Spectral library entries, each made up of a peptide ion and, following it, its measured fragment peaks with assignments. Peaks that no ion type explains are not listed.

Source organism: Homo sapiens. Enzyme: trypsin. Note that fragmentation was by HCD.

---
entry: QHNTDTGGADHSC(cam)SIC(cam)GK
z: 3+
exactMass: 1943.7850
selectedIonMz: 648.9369
mz_array: [110.07, 129.10, 130.09, 186.12, 204.13, 216.10, 248.11, 249.10, 266.12, 363.14, 364.17, 474.71, 532.22, 578.23, 579.22, 596.25, 602.24, 606.25, 624.76, 642.93, 643.26, 675.28, 724.31, 725.77, 732.79, 774.31, 783.32, 811.34, 831.84, 840.34, 948.40]
intensity_array: [18, 10, 4, 5, 17, 7, 18, 35, 6, 11, 18, 16, 5, 6, 8, 5, 6, 16, 9, 57, 100, 26, 5, 7, 12, 4, 20, 15, 9, 24, 6]
annotation: ["immonium H", "y1-H2O", "y1-NH3", "y2-H2O", "y2", "internal-NT", "b2-H2O", "b2-NH3", "b2", "b3-NH3", "y3", "y8++", "y9++", "b5-H2O", "b5-NH3", "b5", "b12-H2O++", "y17+++", "y12++", "precursor-H2O+++", "precursor-NH3+++", "y13++", "y6", "b14-H2O++", "y14++", "y15-H2O++", "y15++", "b8", "y16-NH3++", "y16++", "y8"]
Assignment confidence: very strong

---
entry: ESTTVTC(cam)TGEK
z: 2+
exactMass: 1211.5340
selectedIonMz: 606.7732
mz_array: [102.06, 129.10, 189.09, 199.07, 217.08, 300.12, 333.18, 401.17, 434.23, 489.73, 594.26, 695.30, 794.37, 895.42, 996.47]
intensity_array: [10, 10, 8, 23, 8, 8, 8, 11, 9, 6, 17, 100, 47, 25, 14]
annotation: ["a1", "y1-H2O", "a2", "b2-H2O", "b2", "b3-H2O", "y3", "b4-H2O", "y4", "y9-H2O++", "y5", "y6", "y7", "y8", "y9"]
Assignment confidence: very strong

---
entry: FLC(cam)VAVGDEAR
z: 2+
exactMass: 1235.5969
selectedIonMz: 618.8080
mz_array: [102.06, 120.08, 133.04, 175.12, 232.11, 233.17, 246.16, 260.11, 261.16, 274.12, 331.14, 343.16, 375.20, 421.19, 547.25, 646.32, 717.35, 816.42, 976.45]
intensity_array: [7, 45, 33, 14, 27, 48, 14, 19, 23, 8, 12, 6, 11, 33, 48, 39, 100, 55, 61]
annotation: ["immonium E", "immonium F", "immonium C(cam)", "y1", "internal-C(cam)V-CO", "a2", "y2", "internal-C(cam)V", "b2", "internal-LC(cam)", "internal-C(cam)VA", "internal-AVGD", "y3", "b3", "y5", "y6", "y7", "y8", "y9"]
Assignment confidence: very strong

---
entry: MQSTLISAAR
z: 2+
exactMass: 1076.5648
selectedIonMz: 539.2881
mz_array: [101.07, 104.05, 175.12, 243.08, 260.11, 404.23, 464.76, 517.31, 630.39, 731.44, 818.48, 929.51]
intensity_array: [8, 52, 22, 14, 28, 22, 9, 26, 10, 23, 100, 11]
annotation: ["immonium Q", "immonium M", "y1", "b2-NH3", "b2", "y4", "y9-H2O++", "y5", "y6", "y7", "y8", "y9-NH3"]
Assignment confidence: very strong